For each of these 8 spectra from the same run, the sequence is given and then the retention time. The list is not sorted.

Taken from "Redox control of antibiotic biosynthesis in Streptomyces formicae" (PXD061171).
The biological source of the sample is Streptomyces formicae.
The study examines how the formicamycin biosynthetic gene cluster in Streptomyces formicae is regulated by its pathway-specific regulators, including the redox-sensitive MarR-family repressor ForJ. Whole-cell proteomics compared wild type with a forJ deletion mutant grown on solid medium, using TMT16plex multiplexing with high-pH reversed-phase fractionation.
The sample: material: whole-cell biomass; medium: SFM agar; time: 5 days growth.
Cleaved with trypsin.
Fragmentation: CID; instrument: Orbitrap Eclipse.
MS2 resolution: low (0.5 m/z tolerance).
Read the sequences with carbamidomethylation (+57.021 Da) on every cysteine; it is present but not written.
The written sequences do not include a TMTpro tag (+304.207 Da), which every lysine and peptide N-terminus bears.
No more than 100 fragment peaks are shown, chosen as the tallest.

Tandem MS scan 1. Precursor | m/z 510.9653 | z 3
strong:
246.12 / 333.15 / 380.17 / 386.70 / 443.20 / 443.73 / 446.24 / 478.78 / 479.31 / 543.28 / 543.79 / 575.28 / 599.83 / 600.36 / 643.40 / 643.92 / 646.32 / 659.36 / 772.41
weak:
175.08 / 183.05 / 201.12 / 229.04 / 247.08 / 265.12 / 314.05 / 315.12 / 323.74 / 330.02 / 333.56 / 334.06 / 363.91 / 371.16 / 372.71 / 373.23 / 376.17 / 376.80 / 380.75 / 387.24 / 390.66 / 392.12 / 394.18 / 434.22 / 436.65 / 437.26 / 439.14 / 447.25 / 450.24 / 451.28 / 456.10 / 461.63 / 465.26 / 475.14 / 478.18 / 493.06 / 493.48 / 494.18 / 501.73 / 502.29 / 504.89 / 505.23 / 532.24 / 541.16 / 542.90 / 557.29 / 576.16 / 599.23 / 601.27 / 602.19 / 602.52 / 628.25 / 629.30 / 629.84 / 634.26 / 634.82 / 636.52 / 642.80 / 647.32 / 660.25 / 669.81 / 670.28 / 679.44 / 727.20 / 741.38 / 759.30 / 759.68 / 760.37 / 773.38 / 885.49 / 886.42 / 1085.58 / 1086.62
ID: EPAGLLAELSAR 99%
Ions assigned:
* 175.08 = y1
* 246.12 = y2
* 323.74 = y6^2+
* 333.15 = y3
* 380.17 = y7^2+
* 386.70 = b5^2+
* 434.22 = b1
* 436.65 = y8^2+
* 443.20 = b6^2+
* 446.24 = y4
* 447.25 = y4 isotope
* 465.26 = y9^2+
* 478.78 = b7^2+
* 543.28 = b8^2+
* 557.29 = y5-H2O
* 575.28 = y5
* 576.16 = y5 isotope
* 599.83 = b9^2+
* 629.30 = y6-NH3
* 643.40 = b10^2+
* 646.32 = y6
* 647.32 = y6 isotope
* 659.36 = b4
* 660.25 = b4 isotope
* 669.81 = b11-H2O^2+
* 759.30 = y7
* 772.41 = b5
* 773.38 = b5 isotope
* 885.49 = b6
* 886.42 = b6 isotope
* 1085.58 = b8
* 1086.62 = b8 isotope
RT: 84.9 min

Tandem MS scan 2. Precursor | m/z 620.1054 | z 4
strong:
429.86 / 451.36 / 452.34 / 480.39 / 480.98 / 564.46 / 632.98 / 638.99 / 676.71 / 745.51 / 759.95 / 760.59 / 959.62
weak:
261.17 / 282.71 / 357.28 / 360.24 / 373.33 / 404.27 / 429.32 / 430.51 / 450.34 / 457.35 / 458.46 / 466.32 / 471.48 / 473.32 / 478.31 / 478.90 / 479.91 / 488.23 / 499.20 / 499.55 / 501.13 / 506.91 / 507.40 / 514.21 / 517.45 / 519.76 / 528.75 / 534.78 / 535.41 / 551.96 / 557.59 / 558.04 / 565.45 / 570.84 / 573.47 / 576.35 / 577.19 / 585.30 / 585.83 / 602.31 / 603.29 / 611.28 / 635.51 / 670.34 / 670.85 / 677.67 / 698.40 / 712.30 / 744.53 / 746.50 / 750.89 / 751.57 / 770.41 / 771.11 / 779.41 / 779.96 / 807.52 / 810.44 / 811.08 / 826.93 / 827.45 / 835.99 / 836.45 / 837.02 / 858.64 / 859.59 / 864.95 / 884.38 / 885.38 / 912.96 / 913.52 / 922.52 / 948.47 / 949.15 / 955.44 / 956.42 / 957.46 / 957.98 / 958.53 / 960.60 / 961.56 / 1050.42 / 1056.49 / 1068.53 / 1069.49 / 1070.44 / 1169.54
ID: LVVELTPDEADALGDALK 99%
Ions assigned:
* 429.86 = b5^2+
* 451.36 = y1
* 452.34 = y1 isotope
* 480.39 = b6^2+
* 517.45 = b2
* 564.46 = y2
* 565.45 = y2 isotope
* 635.51 = y3
* 745.51 = b4
* 746.50 = b4 isotope
* 759.95 = y12^2+
* 779.41 = b12^2+
* 810.44 = y13^2+
* 835.99 = b13^2+
* 858.64 = b5
* 859.59 = b5 isotope
* 957.98 = b16^2+
* 959.62 = b6
* 960.60 = b6 isotope
RT: 97.5 min

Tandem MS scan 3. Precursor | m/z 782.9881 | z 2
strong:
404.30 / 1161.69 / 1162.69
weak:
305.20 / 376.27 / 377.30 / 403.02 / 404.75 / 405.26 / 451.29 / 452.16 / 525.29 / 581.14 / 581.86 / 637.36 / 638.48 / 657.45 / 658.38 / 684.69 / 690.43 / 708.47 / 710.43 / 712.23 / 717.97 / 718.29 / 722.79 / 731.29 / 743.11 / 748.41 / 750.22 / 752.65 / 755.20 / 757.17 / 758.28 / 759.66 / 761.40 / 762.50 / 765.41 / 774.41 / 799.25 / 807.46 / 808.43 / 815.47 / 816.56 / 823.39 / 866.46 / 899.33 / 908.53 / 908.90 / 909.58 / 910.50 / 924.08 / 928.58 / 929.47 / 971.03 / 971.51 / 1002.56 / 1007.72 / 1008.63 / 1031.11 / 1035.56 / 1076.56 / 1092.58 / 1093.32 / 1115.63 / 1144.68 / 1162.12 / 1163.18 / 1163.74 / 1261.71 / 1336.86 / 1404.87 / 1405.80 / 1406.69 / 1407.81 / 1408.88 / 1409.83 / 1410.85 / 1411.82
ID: VPGVTGIWK 99%
Ions assigned:
* 376.27 = a1
* 404.30 = b1
* 451.29 = y1
* 452.16 = y1 isotope
* 637.36 = y2
* 657.45 = b4
* 807.46 = y4
* 908.53 = y5
* 928.58 = b7
* 1161.69 = y8
RT: 81.5 min

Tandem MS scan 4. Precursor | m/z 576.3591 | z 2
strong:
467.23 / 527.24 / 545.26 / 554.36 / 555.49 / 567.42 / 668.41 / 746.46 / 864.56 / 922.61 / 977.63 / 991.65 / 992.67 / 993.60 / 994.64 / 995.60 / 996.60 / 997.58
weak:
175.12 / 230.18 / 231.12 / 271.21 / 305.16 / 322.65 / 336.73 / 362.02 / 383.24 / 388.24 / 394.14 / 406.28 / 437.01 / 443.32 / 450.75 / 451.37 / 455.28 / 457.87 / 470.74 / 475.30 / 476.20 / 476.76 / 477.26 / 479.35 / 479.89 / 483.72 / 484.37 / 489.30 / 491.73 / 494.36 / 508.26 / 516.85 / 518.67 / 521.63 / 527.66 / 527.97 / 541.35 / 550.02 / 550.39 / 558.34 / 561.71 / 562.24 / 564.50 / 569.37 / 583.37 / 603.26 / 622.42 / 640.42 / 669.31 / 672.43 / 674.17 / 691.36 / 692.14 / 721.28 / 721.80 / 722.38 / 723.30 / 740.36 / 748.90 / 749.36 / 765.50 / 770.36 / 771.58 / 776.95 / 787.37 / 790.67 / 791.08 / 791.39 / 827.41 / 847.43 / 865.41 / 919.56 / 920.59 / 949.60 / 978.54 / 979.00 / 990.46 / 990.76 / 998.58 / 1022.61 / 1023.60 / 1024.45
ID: TYVPVIR 99%
Ions assigned:
* 175.12 = y1
* 271.21 = y2-NH3
* 406.28 = b1
* 467.23 = y4-NH3
* 484.37 = y4
* 541.35 = a2
* 567.42 = parent-H2O^2+
* 569.37 = b2
* 583.37 = y5
* 640.42 = a3
* 668.41 = b3
* 669.31 = b3 isotope
* 746.46 = y6
* 765.50 = b4
* 864.56 = b5
* 865.41 = b5 isotope
* 977.63 = b6
* 978.54 = b6 isotope
RT: 66.0 min

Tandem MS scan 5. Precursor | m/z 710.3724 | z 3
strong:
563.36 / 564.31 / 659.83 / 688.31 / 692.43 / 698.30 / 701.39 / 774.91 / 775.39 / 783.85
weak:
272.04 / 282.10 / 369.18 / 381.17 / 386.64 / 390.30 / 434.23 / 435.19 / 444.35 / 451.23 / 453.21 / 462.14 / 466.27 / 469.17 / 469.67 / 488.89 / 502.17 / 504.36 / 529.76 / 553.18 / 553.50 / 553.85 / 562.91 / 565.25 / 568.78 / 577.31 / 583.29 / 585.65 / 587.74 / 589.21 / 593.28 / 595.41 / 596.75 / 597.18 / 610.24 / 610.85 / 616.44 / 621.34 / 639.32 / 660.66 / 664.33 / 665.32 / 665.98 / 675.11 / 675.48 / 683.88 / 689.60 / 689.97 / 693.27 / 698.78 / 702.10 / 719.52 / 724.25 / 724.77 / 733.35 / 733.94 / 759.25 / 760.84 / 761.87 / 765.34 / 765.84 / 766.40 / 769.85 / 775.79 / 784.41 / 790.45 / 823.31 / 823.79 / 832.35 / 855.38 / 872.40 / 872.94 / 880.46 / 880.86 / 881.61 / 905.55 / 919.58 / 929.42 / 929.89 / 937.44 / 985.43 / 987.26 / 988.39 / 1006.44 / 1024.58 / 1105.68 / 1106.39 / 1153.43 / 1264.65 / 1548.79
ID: VLTTADAESGDTTPPPPR 99%
Ions assigned:
* 369.18 = y3
* 466.27 = y4
* 488.89 = b7^2+
* 563.36 = y5
* 564.31 = y5 isotope
* 664.33 = y6
* 701.39 = b4-H2O
* 719.52 = b4
* 733.35 = b12^2+
* 765.34 = y7
* 774.91 = b13-H2O^2+
* 783.85 = b13^2+
* 790.45 = b5
* 880.46 = y8
* 905.55 = b6
* 937.44 = y9
* 1024.58 = y10
* 1105.68 = b8
RT: 55.9 min

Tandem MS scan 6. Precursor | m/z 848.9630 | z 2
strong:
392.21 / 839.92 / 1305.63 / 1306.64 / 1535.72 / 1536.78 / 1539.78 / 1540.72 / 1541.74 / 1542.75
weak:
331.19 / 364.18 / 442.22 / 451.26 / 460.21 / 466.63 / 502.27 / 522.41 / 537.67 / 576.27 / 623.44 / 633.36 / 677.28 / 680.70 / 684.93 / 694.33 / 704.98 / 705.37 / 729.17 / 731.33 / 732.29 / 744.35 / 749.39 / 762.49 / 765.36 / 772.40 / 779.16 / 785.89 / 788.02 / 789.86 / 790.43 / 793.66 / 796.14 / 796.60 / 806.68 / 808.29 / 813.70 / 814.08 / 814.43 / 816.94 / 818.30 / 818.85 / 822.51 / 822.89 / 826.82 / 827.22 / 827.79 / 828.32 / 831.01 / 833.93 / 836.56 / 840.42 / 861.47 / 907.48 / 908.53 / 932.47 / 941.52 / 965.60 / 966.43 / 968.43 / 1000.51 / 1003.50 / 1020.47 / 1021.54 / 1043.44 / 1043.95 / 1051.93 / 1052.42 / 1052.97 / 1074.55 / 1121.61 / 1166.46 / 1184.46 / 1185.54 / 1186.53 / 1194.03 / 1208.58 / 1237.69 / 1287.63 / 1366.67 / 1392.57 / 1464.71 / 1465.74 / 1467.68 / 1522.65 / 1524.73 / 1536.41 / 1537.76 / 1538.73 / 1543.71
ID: SPSTLAAAAYEGVR 99%
Ions assigned:
* 331.19 = y3
* 364.18 = a1
* 392.21 = b1
* 442.22 = y4-H2O
* 460.21 = y4
* 576.27 = b3
* 694.33 = y6
* 762.49 = a5
* 765.36 = y7
* 772.40 = b5-H2O
* 790.43 = b5
* 818.30 = y8-H2O
* 836.56 = y8
* 839.92 = parent-H2O^2+
* 861.47 = b6
* 907.48 = y9
* 908.53 = y9 isotope
* 932.47 = b7
* 1020.47 = y10
* 1021.54 = y10 isotope
* 1074.55 = b9
* 1121.61 = y11
* 1208.58 = y12
* 1237.69 = b10
* 1287.63 = y13-H2O
* 1305.63 = y13
* 1306.64 = y13 isotope
* 1366.67 = b11
RT: 67.9 min

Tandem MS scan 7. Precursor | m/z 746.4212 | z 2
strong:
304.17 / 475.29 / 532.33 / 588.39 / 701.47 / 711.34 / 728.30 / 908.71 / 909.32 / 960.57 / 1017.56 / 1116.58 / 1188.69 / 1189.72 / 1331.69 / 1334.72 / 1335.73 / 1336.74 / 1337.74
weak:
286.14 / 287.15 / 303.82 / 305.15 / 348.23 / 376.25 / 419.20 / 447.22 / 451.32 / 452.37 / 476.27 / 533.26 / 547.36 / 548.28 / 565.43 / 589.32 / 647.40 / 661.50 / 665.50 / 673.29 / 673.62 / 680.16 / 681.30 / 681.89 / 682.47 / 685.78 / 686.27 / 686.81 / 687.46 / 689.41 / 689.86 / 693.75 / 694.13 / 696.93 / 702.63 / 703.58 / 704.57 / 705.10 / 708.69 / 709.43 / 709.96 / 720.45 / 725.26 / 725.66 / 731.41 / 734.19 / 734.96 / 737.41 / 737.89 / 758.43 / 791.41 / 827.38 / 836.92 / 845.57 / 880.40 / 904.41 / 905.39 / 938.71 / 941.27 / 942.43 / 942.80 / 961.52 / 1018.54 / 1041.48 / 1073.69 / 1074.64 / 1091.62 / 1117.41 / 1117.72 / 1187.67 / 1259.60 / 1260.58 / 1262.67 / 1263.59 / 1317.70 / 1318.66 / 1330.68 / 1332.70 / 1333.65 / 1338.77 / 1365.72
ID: AVLLGSDLDER 99%
Ions assigned:
* 287.15 = y2-NH3
* 304.17 = y2
* 348.23 = a1
* 376.25 = b1
* 419.20 = y3
* 475.29 = b2
* 476.27 = b2 isotope
* 532.33 = y4
* 533.26 = y4 isotope
* 588.39 = b3
* 589.32 = b3 isotope
* 647.40 = y5
* 701.47 = b4
* 702.63 = b4 isotope
* 737.41 = parent-H2O^2+
* 758.43 = b5
* 791.41 = y7
* 845.57 = b6
* 904.41 = y8
* 905.39 = y8 isotope
* 960.57 = b7
* 961.52 = b7 isotope
* 1017.56 = y9
* 1018.54 = y9 isotope
* 1073.69 = b8
* 1074.64 = b8 isotope
* 1116.58 = y10
* 1117.41 = y10 isotope
* 1188.69 = b9
* 1189.72 = b9 isotope
* 1317.70 = b10
* 1318.66 = b10 isotope
RT: 72.0 min

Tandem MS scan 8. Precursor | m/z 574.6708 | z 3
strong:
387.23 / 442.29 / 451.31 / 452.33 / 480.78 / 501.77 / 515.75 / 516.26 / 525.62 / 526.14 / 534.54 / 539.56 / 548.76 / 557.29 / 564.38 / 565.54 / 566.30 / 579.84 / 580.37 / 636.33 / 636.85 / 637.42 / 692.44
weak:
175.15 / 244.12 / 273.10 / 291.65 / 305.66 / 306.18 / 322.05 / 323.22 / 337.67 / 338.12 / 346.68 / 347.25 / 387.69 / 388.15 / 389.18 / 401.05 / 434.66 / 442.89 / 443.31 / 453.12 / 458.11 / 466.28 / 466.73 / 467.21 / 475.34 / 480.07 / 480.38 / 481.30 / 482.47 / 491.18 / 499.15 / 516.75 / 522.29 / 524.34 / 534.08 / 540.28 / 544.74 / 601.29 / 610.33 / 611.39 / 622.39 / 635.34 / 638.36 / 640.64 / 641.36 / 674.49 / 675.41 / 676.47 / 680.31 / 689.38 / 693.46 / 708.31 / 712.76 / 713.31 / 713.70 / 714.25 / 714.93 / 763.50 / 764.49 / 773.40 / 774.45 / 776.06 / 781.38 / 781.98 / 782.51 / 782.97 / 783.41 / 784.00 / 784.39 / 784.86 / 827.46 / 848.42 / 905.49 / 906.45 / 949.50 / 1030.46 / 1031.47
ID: HPAYWAQIK 99%
Ions assigned:
* 305.66 = b3^2+
* 387.23 = b4^2+
* 442.29 = b1
* 451.31 = y1
* 452.33 = y1 isotope
* 475.34 = y5^2+
* 480.38 = b5^2+
* 516.26 = b6^2+
* 557.29 = y6^2+
* 564.38 = y2
* 579.84 = b7^2+
* 610.33 = b3
* 611.39 = b3 isotope
* 636.33 = b8^2+
* 641.36 = y8^2+
* 675.41 = y3-NH3
* 676.47 = y3-NH3 isotope
* 692.44 = y3
* 693.46 = y3 isotope
* 763.50 = y4
* 773.40 = b4
* 774.45 = b4 isotope
* 949.50 = y5
* 1030.46 = b6
RT: 61.5 min